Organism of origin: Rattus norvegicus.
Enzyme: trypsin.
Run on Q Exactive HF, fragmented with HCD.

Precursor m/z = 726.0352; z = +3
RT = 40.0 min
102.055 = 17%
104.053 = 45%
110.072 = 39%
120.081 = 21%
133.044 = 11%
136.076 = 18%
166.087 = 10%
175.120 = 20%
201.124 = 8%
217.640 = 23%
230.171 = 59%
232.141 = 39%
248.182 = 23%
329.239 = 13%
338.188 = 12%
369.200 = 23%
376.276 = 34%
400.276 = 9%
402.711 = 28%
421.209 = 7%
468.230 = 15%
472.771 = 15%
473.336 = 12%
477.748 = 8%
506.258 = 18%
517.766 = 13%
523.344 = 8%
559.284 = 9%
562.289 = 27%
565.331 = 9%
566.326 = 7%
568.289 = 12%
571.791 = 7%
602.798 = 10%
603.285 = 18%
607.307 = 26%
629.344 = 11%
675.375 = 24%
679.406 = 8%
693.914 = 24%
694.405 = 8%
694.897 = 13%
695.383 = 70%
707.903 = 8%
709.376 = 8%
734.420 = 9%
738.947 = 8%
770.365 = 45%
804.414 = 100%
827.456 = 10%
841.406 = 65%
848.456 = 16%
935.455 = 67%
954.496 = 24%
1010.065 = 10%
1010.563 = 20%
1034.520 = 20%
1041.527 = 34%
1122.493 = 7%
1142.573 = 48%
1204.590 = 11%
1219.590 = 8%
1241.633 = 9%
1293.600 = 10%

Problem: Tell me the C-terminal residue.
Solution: Arginine [R].

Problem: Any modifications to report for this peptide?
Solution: Yes, a TMT 6/10/11-plex tag on the N-terminus and carbamidomethylation on C3.

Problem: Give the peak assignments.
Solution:
- 175.120: y1 +R
- 232.141: y2 +G
- 369.200: y3 +H
- 506.258: y4 +H
- 607.307: y5 +T
- 770.365: y6 +Y
- 841.406: y7 +A
- 421.209: y7(2+)
- 954.496: y8 +L
- 477.748: y8(2+)
- 1041.527: y9 +S
- 1142.573: y10 +T
- 571.791: y10(2+)
- 1241.633: y11 +V
- 562.289: b3 +[+229.1629]-ATC[+57.0215]
- 675.375: b4 +I
- 804.414: b5 +E
- 935.455: b6 +M
- 1034.520: b7 +V
- 1204.590: b9-H2O
- 201.124: int(VT)
- 102.055: Imm-E
- 104.053: Imm-M
- 110.072: Imm-H
- 133.044: Imm-C(cam)
- 136.076: Imm-Y
- 230.171: intact tag

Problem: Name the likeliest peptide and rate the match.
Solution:
1. [+229.1629]-ATC[+57.0215]IEMVTSLAYTHHGR, 99%

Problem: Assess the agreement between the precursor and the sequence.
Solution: Computed m/z 726.0329, giving +3.2 ppm error.